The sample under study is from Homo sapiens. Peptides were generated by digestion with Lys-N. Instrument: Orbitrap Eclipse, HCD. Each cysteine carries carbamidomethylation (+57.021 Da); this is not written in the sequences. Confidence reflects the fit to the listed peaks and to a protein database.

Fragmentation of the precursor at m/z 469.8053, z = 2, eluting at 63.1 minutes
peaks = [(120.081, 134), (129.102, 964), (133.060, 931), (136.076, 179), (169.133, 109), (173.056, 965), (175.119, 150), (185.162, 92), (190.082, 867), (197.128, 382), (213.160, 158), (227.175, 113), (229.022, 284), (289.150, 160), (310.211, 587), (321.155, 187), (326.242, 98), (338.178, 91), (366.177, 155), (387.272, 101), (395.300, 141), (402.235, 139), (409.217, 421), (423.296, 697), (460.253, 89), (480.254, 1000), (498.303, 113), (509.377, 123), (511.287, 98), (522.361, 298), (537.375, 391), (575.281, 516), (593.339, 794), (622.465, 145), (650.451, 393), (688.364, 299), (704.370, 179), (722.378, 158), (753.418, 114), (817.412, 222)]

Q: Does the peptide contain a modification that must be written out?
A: Nope.

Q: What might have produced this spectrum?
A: {"KVPVILVGN": "confident, 99%"}

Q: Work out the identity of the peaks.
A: 133.06 is y1, 190.08 is y2, 289.15 is y3, 402.24 is y4, 537.38 is b5, 173.06 is y2-NH3, 509.38 is a5, 310.21 is int(PVI), 326.24 is int(VIL), 423.30 is int(PVIL), 522.36 is int(PVILV)
Apparently also in the isolation window: KM(+15.99)ALDIEIAAYR (3+), giving 175.12 is y1, 409.22 is y3, 480.25 is y4, 575.28 is b5, 593.34 is y5, 688.36 is b6, 722.38 is y6, 817.41 is b7